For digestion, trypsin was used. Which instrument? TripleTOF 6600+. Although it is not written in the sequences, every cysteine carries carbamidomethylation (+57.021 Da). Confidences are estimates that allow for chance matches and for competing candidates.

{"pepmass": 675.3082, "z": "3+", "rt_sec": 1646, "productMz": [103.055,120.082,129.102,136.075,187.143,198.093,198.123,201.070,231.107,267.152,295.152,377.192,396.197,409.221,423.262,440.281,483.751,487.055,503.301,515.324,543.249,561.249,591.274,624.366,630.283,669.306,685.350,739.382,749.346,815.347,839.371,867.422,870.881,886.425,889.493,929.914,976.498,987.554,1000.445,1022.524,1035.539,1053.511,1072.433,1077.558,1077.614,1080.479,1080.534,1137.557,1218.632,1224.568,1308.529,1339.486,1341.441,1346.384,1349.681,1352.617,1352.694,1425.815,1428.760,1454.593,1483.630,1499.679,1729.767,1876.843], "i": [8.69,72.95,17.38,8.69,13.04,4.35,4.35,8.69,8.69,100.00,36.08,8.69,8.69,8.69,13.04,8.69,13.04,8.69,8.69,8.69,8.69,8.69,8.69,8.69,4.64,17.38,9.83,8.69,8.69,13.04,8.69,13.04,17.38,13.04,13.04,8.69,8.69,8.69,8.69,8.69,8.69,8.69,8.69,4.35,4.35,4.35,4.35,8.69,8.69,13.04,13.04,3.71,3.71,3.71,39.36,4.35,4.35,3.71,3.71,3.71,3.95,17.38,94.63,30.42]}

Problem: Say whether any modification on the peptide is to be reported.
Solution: No, none to report.

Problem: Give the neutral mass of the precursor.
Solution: The calculation (m/z − 1.00728) × 3 returns 2022.903 Da.

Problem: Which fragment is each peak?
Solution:
  423.262 y3+
  685.350 y5+
  1000.445 y8+
  1224.568 y10+
  1352.617 y11+
  1499.679 y12+
  1729.767 y14+
  1876.843 y15+
  396.197 b3+
  129.102 y1-H2O+
  867.422 y7-H2O+
  929.914 y15-H2O++
  267.152 a2+
  669.306 p-H2O+++
  120.082 F immonium
  136.075 Y immonium

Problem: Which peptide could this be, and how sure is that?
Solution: FFTEFQSHDAEFDYLK, probability 99%

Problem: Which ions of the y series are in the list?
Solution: y3, y5, y8, y10, y11, y12, y14 and y15.

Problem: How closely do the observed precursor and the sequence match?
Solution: The expected m/z is 675.3073, making the error +1.4 ppm.